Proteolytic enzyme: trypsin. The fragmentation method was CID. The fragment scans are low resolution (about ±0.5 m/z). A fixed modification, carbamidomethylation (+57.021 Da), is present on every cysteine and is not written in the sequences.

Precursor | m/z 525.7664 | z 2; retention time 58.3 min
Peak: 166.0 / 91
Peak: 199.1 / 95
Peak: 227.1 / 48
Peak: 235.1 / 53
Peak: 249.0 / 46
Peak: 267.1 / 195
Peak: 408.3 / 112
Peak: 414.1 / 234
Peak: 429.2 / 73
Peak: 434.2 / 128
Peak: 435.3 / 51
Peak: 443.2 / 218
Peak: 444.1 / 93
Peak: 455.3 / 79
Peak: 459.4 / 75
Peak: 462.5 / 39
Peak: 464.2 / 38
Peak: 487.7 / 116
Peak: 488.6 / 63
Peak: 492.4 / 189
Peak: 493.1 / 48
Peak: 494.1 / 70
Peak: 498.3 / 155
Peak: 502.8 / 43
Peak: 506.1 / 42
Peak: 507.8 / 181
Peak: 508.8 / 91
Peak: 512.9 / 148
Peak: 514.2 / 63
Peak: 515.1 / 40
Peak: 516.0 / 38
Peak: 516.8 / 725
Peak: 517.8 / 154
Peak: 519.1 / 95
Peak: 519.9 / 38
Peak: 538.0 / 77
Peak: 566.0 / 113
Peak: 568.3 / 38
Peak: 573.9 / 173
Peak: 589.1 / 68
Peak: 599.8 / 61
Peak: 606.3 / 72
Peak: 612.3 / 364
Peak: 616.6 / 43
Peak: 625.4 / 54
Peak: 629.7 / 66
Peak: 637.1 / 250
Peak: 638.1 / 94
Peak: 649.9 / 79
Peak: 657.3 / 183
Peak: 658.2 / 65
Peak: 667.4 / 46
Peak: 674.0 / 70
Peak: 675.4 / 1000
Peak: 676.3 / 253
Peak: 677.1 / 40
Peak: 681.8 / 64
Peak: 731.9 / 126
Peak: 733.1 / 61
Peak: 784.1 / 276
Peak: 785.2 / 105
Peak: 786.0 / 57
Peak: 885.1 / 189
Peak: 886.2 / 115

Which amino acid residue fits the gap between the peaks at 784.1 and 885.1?
Taking the difference yields 101.0, in agreement with threonine (T), residue mass 101.0.

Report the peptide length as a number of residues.
The peptide has 9 residues.

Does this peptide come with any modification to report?
Modifications to report: none.

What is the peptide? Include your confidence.
  VHDSVVFTF | 90%

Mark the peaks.
166.0 y(1) | 267.1 y(2) | 414.1 y(3) | 443.2 b(8)(2+) | 512.9 y(4) | 516.8 precursor-H2O(2+) | 538.0 b(5) | 612.3 y(5) | 637.1 b(6) | 638.1 b(6) isotope | 784.1 b(7) | 785.2 b(7) isotope | 885.1 b(8) | 886.2 b(8) isotope

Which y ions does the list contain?
y1, y2, y3, y4 and y5.